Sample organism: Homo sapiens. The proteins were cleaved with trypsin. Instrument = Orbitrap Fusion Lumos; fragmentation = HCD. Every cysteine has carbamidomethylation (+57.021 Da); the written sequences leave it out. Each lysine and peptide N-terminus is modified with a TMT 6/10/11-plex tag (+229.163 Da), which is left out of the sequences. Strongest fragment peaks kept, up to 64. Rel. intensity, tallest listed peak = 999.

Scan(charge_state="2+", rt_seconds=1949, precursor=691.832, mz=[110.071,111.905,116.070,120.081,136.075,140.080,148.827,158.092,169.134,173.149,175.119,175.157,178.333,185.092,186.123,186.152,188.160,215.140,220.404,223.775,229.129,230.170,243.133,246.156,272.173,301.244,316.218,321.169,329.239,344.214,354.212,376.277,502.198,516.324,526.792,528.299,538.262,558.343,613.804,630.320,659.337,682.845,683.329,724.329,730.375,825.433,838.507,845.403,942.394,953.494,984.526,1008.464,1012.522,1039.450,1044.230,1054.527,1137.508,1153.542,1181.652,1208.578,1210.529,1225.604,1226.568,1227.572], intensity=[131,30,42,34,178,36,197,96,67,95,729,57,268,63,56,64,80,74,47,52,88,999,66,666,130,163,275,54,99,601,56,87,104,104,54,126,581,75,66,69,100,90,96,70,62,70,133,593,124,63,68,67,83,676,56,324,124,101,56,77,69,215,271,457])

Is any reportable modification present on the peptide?
The answer is no.

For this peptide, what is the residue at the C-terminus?
Arginine (R)

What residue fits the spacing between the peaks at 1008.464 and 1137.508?
Gap: 129.044 | Match: glutamate (E) | Residue mass: 129.043

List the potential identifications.
1. NPSMADYEAR: 99%

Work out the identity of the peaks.
imm(Y) (136.075) | y1-NH3 (158.092) | y1 (175.119) | internal-PS (185.092) | y2-NH3 (229.129) | intact tag (230.170) | y2 (246.156) | a1 (316.218) | b1 (344.214) | internal-PSMAD (502.198) | b3 (528.299) | y4 (538.262) | b4 (659.337) | y6 (724.329) | b5 (730.375) | b6 (845.403) | y8 (942.394) | b7 (1008.464) | y9 (1039.450) | b8 (1137.508)

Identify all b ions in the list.
b1, b3, b4, b5, b6, b7 and b8.

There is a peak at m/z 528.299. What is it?
m/z 528.299 is due to b3, that is, the first 3 residues (NPS), charge 1+.